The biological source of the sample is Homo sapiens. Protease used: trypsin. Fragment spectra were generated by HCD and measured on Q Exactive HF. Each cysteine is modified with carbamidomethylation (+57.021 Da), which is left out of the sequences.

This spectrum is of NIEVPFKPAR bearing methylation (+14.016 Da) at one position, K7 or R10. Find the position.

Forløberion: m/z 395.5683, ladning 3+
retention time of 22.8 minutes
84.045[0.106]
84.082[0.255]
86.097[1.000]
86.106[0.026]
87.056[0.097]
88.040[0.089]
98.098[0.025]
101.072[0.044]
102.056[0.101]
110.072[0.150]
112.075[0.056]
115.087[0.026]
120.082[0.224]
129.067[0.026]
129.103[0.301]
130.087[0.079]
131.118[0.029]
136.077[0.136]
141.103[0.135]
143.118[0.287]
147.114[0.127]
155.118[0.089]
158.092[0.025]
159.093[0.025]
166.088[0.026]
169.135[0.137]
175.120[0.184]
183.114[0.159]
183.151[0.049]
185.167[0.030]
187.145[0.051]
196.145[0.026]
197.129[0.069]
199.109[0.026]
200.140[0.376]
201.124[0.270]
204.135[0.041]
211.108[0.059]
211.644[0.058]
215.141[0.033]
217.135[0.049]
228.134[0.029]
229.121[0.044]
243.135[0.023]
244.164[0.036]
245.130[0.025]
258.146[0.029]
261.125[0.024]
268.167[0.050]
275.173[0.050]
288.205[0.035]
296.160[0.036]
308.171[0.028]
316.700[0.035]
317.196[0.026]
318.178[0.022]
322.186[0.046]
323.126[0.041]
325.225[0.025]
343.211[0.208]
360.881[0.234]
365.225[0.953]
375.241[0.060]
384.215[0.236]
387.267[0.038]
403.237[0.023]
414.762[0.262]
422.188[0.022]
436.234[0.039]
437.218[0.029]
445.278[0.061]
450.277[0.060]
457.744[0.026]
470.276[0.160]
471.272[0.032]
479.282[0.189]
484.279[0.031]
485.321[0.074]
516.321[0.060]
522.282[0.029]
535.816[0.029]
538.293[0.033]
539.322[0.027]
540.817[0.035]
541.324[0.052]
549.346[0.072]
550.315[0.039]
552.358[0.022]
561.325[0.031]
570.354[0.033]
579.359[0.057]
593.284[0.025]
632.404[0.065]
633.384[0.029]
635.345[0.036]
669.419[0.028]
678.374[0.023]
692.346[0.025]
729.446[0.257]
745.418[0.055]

With the modification on K7 there is a fit to y1 at 175.120 and y3 at 343.211; with it on R10 there is not. NIEVPFK(me)PAR, with K7 as the site.

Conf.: 90%
Fragment annotation:
175.120: y1
343.211: y3
485.321: y4
316.700: y5++
729.446: y6
365.225: y6++
414.762: y7++
479.282: y8++
228.134: b2
470.276: b8++
158.092: y1-NH3
211.108: b2-NH3
87.056: a1
200.140: a2
169.135: int VP-CO
197.129: int VP
201.124: int EV-CO
215.141: int IE-CO
217.135: int PF-CO
229.121: int EV
243.135: int IE
245.130: int PF
84.045: Imm-E-H2O
86.097: Imm-L/I
102.056: Imm-E
120.082: Imm-F